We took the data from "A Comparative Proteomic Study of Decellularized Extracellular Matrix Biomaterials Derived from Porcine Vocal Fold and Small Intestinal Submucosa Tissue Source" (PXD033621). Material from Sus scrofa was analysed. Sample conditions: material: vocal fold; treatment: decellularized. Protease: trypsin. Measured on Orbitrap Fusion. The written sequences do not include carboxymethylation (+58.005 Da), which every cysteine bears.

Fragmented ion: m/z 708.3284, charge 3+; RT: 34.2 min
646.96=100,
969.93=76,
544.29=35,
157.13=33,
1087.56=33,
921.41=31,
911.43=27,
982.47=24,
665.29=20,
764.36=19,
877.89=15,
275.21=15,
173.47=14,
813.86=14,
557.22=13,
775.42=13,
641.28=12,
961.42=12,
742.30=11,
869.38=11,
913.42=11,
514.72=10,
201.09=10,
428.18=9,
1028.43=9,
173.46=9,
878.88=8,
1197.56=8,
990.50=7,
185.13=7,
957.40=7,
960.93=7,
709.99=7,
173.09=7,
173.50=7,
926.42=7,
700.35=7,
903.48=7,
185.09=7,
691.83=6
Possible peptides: {"ALPSQDEGQSQAFVNCDKK": "confident"}
Mods: only the fixed ones; Molecular formula: C88H139N25O34S; Theoretical neutral mass: 2121.9637 Da; Mass error: -0.2 ppm; Stretches of unproven order: A1-L2, D6-E7, G8-Q9, S10-Q11, N15-D17
Assignments:
  646.96 y17 3+
  969.93 y17 2+
  157.13 a2
  921.41 y16 2+
  911.43 y7
  982.47 y8
  665.29 y5
  764.36 y6
  877.89 y15 2+
  275.21 y2
  813.86 y14 2+
  557.22 internal PSQDE
  961.42 y17-NH3 2+
  869.38 y15-NH3 2+
  428.18 internal PSQD
  1197.56 y10
  185.13 b2
  960.93 y17-H2O 2+
  926.42 b9
  185.09 internal PS
  691.83 y12 2+